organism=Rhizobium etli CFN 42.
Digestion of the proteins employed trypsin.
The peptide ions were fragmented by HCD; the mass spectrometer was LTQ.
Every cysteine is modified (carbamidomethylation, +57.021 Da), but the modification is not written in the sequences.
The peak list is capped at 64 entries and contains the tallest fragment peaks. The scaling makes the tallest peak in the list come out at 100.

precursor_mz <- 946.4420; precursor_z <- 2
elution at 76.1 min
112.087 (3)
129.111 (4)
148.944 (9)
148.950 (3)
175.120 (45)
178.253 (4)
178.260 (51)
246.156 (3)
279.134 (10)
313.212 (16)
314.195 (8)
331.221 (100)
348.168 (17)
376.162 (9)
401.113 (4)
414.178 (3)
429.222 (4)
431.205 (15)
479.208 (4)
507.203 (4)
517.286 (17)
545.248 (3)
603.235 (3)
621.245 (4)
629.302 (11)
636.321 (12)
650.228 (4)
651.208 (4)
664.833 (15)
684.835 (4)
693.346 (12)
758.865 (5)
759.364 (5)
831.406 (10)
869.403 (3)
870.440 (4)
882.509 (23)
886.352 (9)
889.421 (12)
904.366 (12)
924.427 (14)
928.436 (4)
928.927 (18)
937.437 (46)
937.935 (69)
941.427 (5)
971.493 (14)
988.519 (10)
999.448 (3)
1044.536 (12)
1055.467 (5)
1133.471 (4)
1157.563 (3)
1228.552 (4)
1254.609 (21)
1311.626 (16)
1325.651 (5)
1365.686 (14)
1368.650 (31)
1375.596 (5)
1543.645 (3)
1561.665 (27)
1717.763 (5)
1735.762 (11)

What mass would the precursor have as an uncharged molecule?
Computed: 1890.869 Da. Method: (m/z − 1.00728) × 2.

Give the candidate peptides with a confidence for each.
GGGGFMGGPGETQIEADRR
P(correct): 0.99
Could also be: n/a

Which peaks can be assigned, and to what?
331.221 y2 | 937.935 p-NH3^2+ | 937.437 p-H2O^2+ | 175.120 y1 | 1368.650 y13-NH3 | 1561.665 b17 | 1254.609 y11-NH3 | 348.168 a5 | 517.286 y4 | 313.212 y2-H2O | 1311.626 y12-NH3 | 664.833 y12^2+ | 971.493 y8-NH3 | 636.321 y11^2+ | 889.421 y17^2+ | 693.346 y13^2+ | 904.366 b11 | 629.302 y5-NH3 | 988.519 y8 | 886.352 b11-H2O | 376.162 b5 | 314.195 y2-NH3 | 1717.763 b18 | 759.364 y14^2+ isotope | 758.865 y14^2+ | 1375.596 b15 | 621.245 b8 | 1228.552 b14-H2O | 507.203 b6 | 429.222 y3-NH3 | 479.208 a6 | 870.440 y7-NH3 | 684.835 y13-NH3^2+ | 1133.471 b13 | 112.087 imm R-NH3 | 1543.645 b17-H2O | 1157.563 y10-NH3 | 603.235 b8-H2O

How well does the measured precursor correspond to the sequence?
The error is +2.7 ppm, given a calculated m/z of 946.4394.